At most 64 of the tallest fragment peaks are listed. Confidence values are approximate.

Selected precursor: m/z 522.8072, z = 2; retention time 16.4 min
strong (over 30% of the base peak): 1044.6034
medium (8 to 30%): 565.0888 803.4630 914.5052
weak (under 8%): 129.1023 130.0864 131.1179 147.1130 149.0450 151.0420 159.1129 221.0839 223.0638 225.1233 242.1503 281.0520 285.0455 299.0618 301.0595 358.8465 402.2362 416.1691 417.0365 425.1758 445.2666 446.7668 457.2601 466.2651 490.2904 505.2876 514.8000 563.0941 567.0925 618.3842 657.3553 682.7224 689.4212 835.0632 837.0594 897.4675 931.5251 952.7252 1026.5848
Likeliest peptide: IQNAKTLEK
Conf.: 0.99
Calculated mass: 1043.5975 Da
Mass error: +2.2 ppm
Source protein: Probable E3 ubiquitin-protein ligase DTX3 (DTX3, Q8N9I9)
Stretches of unproven order: T6-E8
Fragment assignments: y(1) = 147.1130, y(4) = 490.2904, y(5) = 618.3842, y(6) = 689.4212, y(7) = 803.4630, y(7)++ = 402.2362, y(8) = 931.5251, y(8)++ = 466.2651, b(2) = 242.1503, y(1)-H2O = 129.1023, y(1)-NH3 = 130.0864, y(8)-NH3 = 914.5052, y(8)-H2O++ = 457.2601, b(2)-NH3 = 225.1233, precursor = 1044.6034

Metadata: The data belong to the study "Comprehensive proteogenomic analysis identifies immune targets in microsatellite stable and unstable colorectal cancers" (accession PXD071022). Source species: Homo sapiens. Experimental condition: material: primary tumor tissue (colon); clinical group: gastrointestinal stromal tumor; extract: HLA class I peptides (W6/32 immunoprecipitation). Which protease was used? None; the peptides were measured undigested. What were the spectra measured on? Orbitrap Ascend.